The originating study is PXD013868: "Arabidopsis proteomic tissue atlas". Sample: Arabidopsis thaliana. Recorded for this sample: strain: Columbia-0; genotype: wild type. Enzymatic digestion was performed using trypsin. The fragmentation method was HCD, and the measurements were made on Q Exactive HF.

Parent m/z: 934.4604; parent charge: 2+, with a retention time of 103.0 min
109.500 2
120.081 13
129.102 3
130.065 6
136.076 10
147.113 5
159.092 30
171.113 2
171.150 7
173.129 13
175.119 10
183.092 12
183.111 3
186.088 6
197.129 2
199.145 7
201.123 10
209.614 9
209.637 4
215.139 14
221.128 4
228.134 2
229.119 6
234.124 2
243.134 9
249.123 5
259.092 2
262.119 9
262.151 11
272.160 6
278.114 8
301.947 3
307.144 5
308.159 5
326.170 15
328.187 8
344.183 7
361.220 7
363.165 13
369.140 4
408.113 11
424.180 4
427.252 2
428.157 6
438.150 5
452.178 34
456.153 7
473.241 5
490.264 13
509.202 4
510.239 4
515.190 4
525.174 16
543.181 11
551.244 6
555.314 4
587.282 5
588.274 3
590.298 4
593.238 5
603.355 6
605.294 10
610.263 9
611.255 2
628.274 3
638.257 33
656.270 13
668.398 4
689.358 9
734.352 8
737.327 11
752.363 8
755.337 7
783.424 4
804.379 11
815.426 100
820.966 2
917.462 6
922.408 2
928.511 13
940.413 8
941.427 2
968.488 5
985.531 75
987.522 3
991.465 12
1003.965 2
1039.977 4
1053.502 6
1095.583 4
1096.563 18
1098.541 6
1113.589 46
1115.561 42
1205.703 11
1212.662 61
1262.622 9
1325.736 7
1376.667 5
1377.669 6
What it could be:
  N(-nh3)GDWSIVQGLPIDEVSR (70%)
Fragment matches:
y1+ 175.119
y2+ 262.151
y3+ 361.220
y4+ 490.264
y5+ 605.294
y7+ 815.426
y8+ 928.511
y9+ 985.531
y10+ 1113.589
y11+ 1212.662
y12+ 1325.736
b4+ 456.153
b5+ 543.181
b6+ 656.270
b7+ 755.337
b9+ 940.413
b10+ 1053.502
y4-NH3+ 473.241
y5-H2O+ 587.282
y10-H2O+ 1095.583
y10-NH3+ 1096.563
b5-H2O+ 525.174
b6-H2O+ 638.257
b7-H2O+ 737.327
b9-H2O+ 922.408
a4+ 428.157
a5+ 515.190
a6+ 628.274
internal-GL 171.113
internal-SI-CO 173.129
internal-SI-H2O 183.111
internal-QG 186.088
internal-SI 201.123
internal-VQ 228.134
internal-ID 229.119
internal-PID 326.170
Imm-W 159.092